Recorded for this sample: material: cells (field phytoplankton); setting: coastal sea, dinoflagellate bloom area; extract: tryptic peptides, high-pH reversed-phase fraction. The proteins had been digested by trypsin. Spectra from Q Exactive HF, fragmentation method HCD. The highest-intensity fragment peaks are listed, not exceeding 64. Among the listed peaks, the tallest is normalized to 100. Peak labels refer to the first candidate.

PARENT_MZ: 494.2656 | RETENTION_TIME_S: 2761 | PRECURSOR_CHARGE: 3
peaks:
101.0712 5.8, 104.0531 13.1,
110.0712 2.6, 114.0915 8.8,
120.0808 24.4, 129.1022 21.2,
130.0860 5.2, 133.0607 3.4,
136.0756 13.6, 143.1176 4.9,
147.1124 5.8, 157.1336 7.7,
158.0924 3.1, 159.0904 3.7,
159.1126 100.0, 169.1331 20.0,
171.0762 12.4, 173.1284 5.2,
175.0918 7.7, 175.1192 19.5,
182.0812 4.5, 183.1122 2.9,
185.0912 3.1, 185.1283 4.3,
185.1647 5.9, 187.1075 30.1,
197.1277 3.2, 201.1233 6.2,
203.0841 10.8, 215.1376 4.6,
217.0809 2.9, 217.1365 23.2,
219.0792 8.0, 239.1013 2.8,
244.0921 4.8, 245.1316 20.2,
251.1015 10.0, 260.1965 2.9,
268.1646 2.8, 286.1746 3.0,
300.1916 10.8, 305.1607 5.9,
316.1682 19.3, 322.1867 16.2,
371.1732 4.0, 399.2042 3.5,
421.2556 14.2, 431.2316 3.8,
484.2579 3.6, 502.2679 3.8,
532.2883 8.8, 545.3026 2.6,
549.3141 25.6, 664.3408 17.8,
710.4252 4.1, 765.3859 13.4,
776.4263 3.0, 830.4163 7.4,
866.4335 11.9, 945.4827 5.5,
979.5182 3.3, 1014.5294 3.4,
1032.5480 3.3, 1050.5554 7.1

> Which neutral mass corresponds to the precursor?
1479.775 Da, calculated as (m/z − 1.00728) × 3.

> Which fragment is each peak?
175.1192 y1 +R | 322.1867 y2 +F | 421.2556 y3 +V | 549.3141 y4 +Q | 664.3408 y5 +D | 765.3859 y6 +T | 866.4335 y7 +T | 979.5182 y8 +L | 1050.5554 y9 +A | 187.1075 b2 +SV | 300.1916 b3 +I | 431.2316 b4 +M | 502.2679 b5 +A | 158.0924 y1-NH3 | 305.1607 y2-NH3 | 532.2883 y4-NH3 | 1032.5480 y9-H2O | 484.2579 b5-H2O | 159.1126 a2 | 157.1336 int. AL-CO | 185.1283 int. AL | 197.1277 int. LT-H2O | 203.0841 int. MA | 215.1376 int. LT | 217.0809 int. TD | 217.1365 int. IM-CO | 244.0921 int. DQ | 245.1316 int. IM | 268.1646 int. ALT-H2O | 286.1746 int. ALT | 316.1682 int. IMA | 101.0712 imm(Q) | 104.0531 imm(M) | 120.0808 imm(F)

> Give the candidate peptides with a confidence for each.
SVIMALTTDQVFR
Probability correct: 0.99

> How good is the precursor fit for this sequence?
Using the theoretical m/z of 494.2658, one obtains an error of -0.4 ppm.

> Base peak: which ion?
The annotation at m/z 159.1126 is a2, which stands for the first 2 residues (SV), charge 1+, minus CO.